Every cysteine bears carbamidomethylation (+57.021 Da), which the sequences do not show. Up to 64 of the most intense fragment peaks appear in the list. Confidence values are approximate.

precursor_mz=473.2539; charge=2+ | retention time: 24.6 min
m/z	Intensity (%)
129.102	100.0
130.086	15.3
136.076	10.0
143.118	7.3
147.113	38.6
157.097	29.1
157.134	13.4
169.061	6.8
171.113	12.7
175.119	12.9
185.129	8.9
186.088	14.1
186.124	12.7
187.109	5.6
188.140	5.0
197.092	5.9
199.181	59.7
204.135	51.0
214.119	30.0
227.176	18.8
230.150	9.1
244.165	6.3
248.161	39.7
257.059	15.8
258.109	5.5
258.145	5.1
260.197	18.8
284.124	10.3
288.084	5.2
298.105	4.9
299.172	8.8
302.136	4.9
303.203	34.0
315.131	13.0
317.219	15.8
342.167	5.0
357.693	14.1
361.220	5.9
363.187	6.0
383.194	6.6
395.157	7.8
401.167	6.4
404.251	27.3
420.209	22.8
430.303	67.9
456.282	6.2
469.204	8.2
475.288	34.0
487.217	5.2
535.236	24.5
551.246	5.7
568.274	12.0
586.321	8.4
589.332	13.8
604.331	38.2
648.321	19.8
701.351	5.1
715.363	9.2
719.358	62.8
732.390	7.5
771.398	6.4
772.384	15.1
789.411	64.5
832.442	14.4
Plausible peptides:
1. [Carbamyl]-LGQEATVGK	0.99
Modifications: carbamylation on the N-terminus | Formula: C39H68N12O15 | Calculated monoisotopic mass: 944.4927 Da | Mass error: +0.6 ppm | Backbone bonds with an ion: 8 of 8 | Source protein: ATP-citrate synthase (ACLY, P53396) | Residues: 89-97 | Species: Homo sapiens | Residues the ladder does not order: none
Matched peaks: 147.113 is y1 | 204.135 is y2 | 303.203 is y3 | 404.251 is y4 | 475.288 is y5 | 604.331 is y6 | 732.390 is y7 | 789.411 is y8 | 157.097 is b1 | 214.119 is b2 | 130.086 is y1-NH3 | 187.109 is y2-NH3 | 586.321 is y6-H2O | 715.363 is y7-NH3 | 357.693 is y7-H2O++ | 771.398 is y8-H2O | 772.384 is y8-NH3 | 129.102 is a1 | 186.124 is a2 | 186.088 is GQ internal | 258.109 is QE internal | 258.145 is TVG internal | 284.124 is EAT-H2O internal | 302.136 is EAT internal | 315.131 is GQE internal

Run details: This one is from Homo sapiens. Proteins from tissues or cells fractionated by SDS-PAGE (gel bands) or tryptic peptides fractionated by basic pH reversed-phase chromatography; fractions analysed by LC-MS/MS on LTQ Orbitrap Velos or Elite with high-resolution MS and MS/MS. Sample conditions: clinical group: histologically normal; time: adult; material: monocytes; extract: basic reversed-phase peptide fractionation; method: basic reversed-phase fractionation, LTQ Orbitrap Elite; fraction: 14. The protease used was trypsin. How were the ions fragmented? By HCD.